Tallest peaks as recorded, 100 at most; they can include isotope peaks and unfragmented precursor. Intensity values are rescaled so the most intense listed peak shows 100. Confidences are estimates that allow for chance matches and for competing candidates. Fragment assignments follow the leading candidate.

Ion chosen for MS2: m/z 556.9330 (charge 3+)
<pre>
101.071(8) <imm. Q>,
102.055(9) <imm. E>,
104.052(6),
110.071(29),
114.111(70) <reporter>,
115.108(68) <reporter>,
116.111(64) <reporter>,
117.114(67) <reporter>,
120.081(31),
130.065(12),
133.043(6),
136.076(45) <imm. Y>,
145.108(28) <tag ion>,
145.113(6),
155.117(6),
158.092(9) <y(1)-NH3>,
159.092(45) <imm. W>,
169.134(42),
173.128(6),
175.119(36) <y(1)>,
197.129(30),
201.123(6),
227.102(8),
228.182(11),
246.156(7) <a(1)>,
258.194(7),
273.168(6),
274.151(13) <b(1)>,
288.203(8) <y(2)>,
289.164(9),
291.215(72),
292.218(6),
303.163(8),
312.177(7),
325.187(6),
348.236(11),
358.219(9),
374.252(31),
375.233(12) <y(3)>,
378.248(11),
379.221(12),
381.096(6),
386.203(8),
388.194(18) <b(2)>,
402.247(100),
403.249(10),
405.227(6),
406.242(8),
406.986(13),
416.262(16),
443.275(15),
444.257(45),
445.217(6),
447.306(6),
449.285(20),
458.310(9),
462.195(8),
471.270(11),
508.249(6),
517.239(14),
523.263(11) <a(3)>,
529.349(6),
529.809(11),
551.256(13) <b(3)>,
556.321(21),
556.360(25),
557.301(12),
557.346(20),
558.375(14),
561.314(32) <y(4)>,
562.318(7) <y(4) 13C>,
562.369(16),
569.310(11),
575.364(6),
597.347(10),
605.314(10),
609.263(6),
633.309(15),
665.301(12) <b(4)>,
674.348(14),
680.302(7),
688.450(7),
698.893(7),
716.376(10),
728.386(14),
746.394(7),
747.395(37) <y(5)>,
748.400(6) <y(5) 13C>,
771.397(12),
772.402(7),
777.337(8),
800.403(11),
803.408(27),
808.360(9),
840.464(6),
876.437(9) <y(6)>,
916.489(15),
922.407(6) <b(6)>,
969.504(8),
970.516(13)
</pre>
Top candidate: [iTRAQ4plex]-ENYNQEWWSLR [0.99]
Formula: C73[13C]3H105N20[15N]O22
Error: -2.5 ppm
Bond coverage: 10 of 10
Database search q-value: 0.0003
Protein match: Angiotensin-converting enzyme (Ace, P09470)
Residues: 1089-1099
Stretches of unproven order: none

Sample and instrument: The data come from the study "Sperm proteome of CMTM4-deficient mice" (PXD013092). The sample was taken from Mus musculus. Sample conditions: material: sperm; itraq mix: Cmtm4 knockout and wild type. Proteolytic enzyme: trypsin. Which instrument? Q Exactive.